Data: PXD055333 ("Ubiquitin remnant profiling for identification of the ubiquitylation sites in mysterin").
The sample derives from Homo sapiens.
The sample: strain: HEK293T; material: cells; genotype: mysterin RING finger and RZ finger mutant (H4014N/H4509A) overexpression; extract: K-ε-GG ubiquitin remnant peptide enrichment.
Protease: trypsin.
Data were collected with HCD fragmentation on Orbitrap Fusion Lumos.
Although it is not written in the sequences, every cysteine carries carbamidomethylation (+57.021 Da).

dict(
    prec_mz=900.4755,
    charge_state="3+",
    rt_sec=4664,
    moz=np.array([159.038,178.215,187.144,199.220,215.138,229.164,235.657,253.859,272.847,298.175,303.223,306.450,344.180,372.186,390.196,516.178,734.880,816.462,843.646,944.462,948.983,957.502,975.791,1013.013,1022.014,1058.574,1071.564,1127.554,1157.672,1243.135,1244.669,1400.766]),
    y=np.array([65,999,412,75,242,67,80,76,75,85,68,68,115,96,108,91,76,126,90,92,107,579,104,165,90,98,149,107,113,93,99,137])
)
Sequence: unidentified